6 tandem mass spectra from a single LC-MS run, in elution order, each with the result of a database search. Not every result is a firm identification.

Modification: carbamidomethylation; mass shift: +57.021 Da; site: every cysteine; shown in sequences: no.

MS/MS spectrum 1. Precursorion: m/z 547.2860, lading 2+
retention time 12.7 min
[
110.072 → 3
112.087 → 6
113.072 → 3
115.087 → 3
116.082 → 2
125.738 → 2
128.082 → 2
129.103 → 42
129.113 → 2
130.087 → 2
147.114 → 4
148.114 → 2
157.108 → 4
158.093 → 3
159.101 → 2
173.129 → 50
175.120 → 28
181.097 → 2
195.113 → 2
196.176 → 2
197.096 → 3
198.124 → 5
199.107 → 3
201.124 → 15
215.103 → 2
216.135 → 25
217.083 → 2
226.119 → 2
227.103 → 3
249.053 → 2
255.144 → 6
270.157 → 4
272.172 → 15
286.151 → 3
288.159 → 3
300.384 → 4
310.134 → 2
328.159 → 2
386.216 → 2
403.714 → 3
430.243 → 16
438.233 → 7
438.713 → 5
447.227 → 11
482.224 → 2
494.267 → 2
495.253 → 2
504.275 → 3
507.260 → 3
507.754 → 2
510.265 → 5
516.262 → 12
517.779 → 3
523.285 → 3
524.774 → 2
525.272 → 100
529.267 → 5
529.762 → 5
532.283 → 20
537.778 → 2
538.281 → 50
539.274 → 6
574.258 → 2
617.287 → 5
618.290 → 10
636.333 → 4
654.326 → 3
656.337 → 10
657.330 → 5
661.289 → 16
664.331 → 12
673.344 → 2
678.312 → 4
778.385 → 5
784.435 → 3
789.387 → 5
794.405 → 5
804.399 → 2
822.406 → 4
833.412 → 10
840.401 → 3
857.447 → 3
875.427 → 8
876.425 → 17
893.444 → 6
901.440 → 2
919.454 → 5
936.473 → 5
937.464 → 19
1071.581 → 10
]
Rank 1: SISKPEGTPR plus a sodium ion in place of a proton (+21.982 Da), site not determined [probable]
Matched peaks: 538.281 [prec-H2O++], 173.129 [a2], 175.120 [y1], 876.425 [y8-NH3], 661.289 [y6-NH3], 430.243 [y4], 272.172 [y2], 201.124 [b2], 664.331 [b6], 447.227 [y8++], 875.427 [y8-H2O], 255.144 [y2-NH3], 893.444 [y8], 112.087 [immonium R-NH3], 438.713 [y8-NH3++], 789.387 [y7-NH3], 919.454 [b9], 794.405 [a8], 822.406 [b8], 157.108 [y1-H2O], 678.312 [y6], 636.333 [a6], 403.714 [y7++], 158.093 [y1-NH3], 288.159 [b3], 901.440 [b9-H2O], 804.399 [b8-H2O], 495.253 [y9-NH3++], 129.113 [immonium R]

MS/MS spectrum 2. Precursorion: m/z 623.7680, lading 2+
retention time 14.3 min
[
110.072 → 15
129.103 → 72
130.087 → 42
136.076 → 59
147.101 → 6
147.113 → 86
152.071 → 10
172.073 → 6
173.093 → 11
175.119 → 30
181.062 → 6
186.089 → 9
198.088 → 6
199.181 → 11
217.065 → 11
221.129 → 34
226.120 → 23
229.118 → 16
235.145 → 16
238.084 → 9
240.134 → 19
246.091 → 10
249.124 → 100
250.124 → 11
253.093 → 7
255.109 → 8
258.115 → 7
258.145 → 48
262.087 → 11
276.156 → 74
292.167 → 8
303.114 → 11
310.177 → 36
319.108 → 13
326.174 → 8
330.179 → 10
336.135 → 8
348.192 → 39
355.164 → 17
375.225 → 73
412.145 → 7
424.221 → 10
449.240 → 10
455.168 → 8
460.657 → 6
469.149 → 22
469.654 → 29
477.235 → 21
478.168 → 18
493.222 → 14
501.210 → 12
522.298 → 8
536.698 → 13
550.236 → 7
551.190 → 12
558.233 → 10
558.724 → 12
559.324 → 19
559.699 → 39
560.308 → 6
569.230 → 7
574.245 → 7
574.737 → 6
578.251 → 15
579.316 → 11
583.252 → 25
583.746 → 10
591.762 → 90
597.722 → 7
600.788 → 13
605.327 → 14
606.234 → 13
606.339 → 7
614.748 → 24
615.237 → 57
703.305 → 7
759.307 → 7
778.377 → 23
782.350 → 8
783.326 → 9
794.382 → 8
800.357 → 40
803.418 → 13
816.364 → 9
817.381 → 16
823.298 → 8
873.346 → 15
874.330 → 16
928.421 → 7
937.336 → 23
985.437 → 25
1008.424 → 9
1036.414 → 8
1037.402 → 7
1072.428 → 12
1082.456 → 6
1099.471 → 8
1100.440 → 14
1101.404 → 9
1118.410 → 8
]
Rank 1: M(+15.99)NGQPQENYK plus a sodium ion in place of a proton (+21.982 Da), site not determined [probable]
Matched peaks: 591.762 [prec-CH4SO++], 147.113 [y1], 129.103 [y1-H2O], 136.076 [immonium Y], 130.087 [y1-NH3], 800.357 [y6], 310.177 [y2], 985.437 [y8], 614.748 [prec-H2O++], 937.336 [b8], 873.346 [b8-CH4SO], 493.222 [y8++], 319.108 [b3], 262.087 [b2], 424.221 [y3], 783.326 [y6-NH3], 1036.414 [b9-CH4SO], 255.109 [b3-CH4SO], 782.350 [y6-H2O], 1099.471 [y9], 823.298 [b7], 292.167 [y2-H2O], 928.421 [y7], 759.307 [b7-CH4SO], 550.236 [y9++], 703.305 [y5], 1082.456 [y9-NH3], 198.088 [b2-CH4SO]

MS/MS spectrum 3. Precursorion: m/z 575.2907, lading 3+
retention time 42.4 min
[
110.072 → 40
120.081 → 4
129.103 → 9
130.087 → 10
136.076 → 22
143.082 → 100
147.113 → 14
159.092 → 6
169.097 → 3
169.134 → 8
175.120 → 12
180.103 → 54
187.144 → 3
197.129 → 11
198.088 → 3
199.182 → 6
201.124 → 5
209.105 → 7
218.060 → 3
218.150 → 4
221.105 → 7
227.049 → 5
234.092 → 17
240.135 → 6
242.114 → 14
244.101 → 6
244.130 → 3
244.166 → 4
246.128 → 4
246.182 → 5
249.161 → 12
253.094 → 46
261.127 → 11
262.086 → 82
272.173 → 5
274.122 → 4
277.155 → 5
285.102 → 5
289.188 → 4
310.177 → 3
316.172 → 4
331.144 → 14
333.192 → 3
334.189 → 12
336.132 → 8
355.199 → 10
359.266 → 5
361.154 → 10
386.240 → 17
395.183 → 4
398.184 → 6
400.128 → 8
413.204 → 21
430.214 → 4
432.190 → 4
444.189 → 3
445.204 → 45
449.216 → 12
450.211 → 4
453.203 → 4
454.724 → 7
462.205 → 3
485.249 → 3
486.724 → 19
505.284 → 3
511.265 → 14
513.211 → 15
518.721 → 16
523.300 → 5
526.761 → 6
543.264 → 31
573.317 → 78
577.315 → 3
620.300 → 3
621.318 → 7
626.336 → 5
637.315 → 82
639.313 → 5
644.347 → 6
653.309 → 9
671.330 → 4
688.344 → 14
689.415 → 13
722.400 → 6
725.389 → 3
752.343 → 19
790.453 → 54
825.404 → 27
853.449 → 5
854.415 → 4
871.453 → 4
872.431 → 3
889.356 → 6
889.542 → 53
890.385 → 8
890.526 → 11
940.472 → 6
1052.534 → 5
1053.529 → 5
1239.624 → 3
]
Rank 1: no peptide assigned

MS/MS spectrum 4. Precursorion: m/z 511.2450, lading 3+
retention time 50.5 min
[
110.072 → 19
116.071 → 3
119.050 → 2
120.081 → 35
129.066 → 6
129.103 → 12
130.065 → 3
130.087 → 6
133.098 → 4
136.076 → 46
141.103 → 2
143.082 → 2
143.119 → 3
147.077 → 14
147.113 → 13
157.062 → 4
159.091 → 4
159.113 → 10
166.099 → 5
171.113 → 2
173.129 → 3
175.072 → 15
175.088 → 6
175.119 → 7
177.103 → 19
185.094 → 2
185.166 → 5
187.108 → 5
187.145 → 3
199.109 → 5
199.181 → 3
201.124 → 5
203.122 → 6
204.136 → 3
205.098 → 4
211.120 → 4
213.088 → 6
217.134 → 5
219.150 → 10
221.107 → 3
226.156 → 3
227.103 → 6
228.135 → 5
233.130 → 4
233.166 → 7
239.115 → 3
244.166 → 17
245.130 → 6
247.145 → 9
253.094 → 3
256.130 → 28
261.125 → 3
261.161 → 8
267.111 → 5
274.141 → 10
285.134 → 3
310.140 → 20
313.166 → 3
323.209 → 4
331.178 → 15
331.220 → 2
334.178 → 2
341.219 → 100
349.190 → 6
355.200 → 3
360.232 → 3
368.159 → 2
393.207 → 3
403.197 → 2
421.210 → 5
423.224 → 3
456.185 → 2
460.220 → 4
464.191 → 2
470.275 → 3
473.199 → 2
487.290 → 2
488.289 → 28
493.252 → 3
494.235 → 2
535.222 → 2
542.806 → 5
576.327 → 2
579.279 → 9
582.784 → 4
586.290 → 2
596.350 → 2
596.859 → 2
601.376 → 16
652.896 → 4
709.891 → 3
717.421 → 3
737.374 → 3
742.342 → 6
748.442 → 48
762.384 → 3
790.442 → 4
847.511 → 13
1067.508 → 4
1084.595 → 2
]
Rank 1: GFYPPDIYTEW(+15.99)K [favoured]
Matched peaks: 136.076 [immonium Y], 120.081 [immonium F], 310.140 [int(PPD)], 177.103 [a2], 331.178 [y2-H2O], 147.113 [y1], 129.103 [y1-H2O], 579.279 [y4], 742.342 [y5], 349.190 [y2], 130.087 [y1-NH3], 159.091 [immonium W], 1067.508 [y8], 205.098 [b2], 460.220 [y3-H2O], 582.784 [y9++], 423.224 [int(PPDI)], 586.290 [int(PPDIY)], 368.159 [b3]

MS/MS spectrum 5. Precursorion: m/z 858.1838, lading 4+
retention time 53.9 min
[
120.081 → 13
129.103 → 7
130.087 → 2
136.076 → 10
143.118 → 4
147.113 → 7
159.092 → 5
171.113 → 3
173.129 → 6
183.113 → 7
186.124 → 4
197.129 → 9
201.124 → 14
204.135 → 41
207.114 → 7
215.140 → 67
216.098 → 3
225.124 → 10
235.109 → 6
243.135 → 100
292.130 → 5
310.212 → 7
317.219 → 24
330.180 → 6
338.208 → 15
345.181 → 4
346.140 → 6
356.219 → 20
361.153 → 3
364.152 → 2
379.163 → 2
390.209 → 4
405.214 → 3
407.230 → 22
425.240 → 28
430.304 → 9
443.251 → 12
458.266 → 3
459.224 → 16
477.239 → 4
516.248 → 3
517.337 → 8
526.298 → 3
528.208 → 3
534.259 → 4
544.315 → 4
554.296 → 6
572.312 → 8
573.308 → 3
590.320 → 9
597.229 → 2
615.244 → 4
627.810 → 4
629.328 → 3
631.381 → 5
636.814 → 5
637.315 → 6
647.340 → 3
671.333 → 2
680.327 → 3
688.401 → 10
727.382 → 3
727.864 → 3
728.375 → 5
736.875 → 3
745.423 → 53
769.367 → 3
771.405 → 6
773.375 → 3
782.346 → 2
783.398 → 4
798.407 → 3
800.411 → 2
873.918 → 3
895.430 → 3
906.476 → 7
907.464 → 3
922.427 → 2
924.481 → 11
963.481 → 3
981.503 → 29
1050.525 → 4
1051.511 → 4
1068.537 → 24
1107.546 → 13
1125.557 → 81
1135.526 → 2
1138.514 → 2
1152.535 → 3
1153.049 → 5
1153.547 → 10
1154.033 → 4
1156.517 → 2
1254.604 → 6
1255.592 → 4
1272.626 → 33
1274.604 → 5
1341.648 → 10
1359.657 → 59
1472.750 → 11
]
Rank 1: unidentified

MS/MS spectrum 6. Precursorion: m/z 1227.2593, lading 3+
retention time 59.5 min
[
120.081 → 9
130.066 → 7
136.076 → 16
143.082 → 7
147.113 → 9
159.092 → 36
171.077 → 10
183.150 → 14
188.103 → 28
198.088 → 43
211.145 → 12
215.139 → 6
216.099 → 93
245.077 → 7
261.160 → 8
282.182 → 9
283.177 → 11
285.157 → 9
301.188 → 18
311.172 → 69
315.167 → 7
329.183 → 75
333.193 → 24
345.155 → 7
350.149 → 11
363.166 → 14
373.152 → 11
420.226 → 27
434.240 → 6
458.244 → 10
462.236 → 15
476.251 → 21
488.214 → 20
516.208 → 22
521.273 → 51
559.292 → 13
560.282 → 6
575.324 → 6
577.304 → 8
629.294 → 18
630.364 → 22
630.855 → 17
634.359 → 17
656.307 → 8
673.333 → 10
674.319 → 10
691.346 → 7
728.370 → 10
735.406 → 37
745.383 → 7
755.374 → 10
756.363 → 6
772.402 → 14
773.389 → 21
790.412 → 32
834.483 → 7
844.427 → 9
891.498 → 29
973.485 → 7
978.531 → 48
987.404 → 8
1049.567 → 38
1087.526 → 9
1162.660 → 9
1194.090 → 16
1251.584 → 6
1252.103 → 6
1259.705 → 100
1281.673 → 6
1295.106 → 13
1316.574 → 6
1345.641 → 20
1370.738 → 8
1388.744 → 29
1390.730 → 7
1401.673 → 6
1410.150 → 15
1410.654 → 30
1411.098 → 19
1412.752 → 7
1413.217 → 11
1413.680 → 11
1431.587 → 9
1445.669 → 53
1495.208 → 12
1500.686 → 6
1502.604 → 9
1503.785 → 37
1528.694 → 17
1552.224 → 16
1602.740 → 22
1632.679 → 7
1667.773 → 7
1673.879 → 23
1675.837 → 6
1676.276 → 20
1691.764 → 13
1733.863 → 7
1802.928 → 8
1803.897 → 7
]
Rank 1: NTIFTNVAETSDGGVYWEGIDEPLASGVTITSWK + a sodium ion in place of a proton (+21.982 Da) (site open) [probable]
Protein: Phosphoenolpyruvate carboxykinase, cytosolic [GTP] (PCK1, P35558)
Matched peaks: 1259.705 [y12], 216.099 [b2], 329.183 [b3], 311.172 [b3-H2O], 1445.669 [y27++], 521.273 [y4], 978.531 [y9], 198.088 [b2-H2O], 1049.567 [y10], 735.406 [y6], 1503.785 [y14], 159.092 [immonium W], 790.412 [b7], 1410.654 [y26++ 13C], 1388.744 [y13], 891.498 [y8], 188.103 [a2], 420.226 [y3], 333.193 [y2], 1673.879 [y16], 630.364 [y12++], 1602.740 [y30++], 773.389 [b7-NH3], 476.251 [b4], 1676.276 [y31++], 1345.641 [y25++], 301.188 [a3], 1528.694 [b15], 634.359 [y5], 136.076 [immonium Y], 1552.224 [y29++], 1410.150 [y26++], 462.236 [int(FTNV)], 183.150 [int(PL-CO)], 772.402 [b7-H2O], 363.166 [int(FTN)], 559.292 [b5-H2O], 1691.764 [b16], 1295.106 [y24++], 1495.208 [y28++], 211.145 [int(PL)], 373.152 [int(WEG)], 350.149 [int(YW)], 673.333 [b6-H2O], 458.244 [b4-H2O], 674.319 [b6-NH3], 844.427 [b8-NH3], 282.182 [int(PLA)], 120.081 [immonium F], 285.157 [int(NVA)], 147.113 [y1], 1162.660 [y11], 1370.738 [y13-H2O], 577.304 [b5], 261.160 [int(IF)], 1802.928 [y17], 834.483 [y7], 1667.773 [y31-NH3++], 315.167 [int(TNV)], 245.077 [int(DE)], 691.346 [b6], 345.155 [int(FTN-H2O)], 215.139 [int(TI)], 1251.584 [y23++]

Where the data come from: The sample derives from Homo sapiens. The protease here was trypsin. The mass spectrometer used was Q Exactive, with HCD as the fragmentation method.